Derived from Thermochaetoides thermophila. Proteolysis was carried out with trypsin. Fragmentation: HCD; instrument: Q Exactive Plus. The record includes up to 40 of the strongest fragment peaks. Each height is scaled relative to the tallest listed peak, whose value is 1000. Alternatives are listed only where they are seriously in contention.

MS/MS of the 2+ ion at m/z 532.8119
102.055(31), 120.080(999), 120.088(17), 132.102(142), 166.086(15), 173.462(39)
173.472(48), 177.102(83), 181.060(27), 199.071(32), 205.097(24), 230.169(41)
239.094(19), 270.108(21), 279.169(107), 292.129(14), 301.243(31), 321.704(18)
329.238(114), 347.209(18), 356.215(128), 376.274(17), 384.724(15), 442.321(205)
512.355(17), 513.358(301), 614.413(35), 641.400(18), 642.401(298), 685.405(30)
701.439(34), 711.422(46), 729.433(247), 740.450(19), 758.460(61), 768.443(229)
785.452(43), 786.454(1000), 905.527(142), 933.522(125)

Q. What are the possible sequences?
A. (+229.16)-VLAESGFL
Confidence in the match: very strong

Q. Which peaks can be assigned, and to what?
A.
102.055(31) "immonium E", 120.080(999) "immonium F", 120.088(17) "?", 132.102(142) "y1", 166.086(15) "?", 173.462(39) "?"
173.472(48) "?", 177.102(83) "internal GF-CO", 181.060(27) "?", 199.071(32) "?", 205.097(24) "internal GF", 230.169(41) "whole tag"
239.094(19) "?", 270.108(21) "?", 279.169(107) "y2", 292.129(14) "internal SGF", 301.243(31) "a1", 321.704(18) "?"
329.238(114) "b1", 347.209(18) "?", 356.215(128) "?", 376.274(17) "?", 384.724(15) "?", 442.321(205) "b2"
512.355(17) "?", 513.358(301) "b3", 614.413(35) "?", 641.400(18) "?", 642.401(298) "b4", 685.405(30) "?"
701.439(34) "a5", 711.422(46) "b5-H2O", 729.433(247) "b5", 740.450(19) "?", 758.460(61) "a6", 768.443(229) "b6-H2O"
785.452(43) "?", 786.454(1000) "b6", 905.527(142) "a7", 933.522(125) "b7"